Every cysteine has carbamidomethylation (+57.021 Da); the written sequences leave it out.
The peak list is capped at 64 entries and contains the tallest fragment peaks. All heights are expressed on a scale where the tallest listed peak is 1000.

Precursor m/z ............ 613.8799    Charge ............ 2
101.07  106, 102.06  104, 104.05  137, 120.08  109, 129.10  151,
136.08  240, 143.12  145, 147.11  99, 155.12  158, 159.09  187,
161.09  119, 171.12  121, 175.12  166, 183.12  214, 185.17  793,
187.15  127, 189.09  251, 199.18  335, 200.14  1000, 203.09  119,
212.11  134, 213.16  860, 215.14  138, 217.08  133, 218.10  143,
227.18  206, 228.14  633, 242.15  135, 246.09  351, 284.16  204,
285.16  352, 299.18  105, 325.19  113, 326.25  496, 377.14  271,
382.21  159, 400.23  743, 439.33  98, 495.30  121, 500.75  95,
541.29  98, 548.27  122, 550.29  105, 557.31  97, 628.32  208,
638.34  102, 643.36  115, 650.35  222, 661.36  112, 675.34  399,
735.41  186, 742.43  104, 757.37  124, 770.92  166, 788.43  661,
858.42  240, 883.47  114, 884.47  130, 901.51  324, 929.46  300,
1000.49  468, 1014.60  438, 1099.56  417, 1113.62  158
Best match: LVLILAQEEAK
Certainty: 0.99
Molecular formula: C56H99N13O17
Calculated mass: 1225.7282 Da
Matched intensity: 35%
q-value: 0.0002
Protein match: ATP-dependent Clp protease ATP-binding subunit (RAK27_12115, A0AAW9JXQ5)
Protein's organism: Carnobacterium maltaromaticum
Measured neutral mass: 1225.745 Da
Fragment ions: 147.11 [y_1] | 675.34 [y_6] | 788.43 [y_7] | 901.51 [y_8] | 1014.60 [y_9] | 213.16 [b_2] | 326.25 [b_3] | 439.33 [b_4] | 129.10 [y_1-H2O] | 200.14 [y_2-H2O] | 185.17 [a_2] | 101.07 [Imm-Q] | 102.06 [Imm-E]
Probable co-eluting peptide: NLGIQTIVAATESGHTAR, charge 3, m/z 613.67; its peaks: 175.12 [y_1] | 228.14 [b_2] | 285.16 [b_3] | 541.29 [y_5] | 628.32 [y_6] | 757.37 [y_7] | 858.42 [y_8] | 929.46 [y_9] | 1000.49 [y_10] | 1099.56 [y_11]

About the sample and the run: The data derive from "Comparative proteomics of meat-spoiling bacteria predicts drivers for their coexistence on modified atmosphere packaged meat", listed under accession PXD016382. Sample details: material: bacterial cells; medium: meat simulation medium; time: exponential growth phase. Protein cleavage by trypsin. Mass spectrometer: Q Exactive HF-X. Fragmentation method: HCD.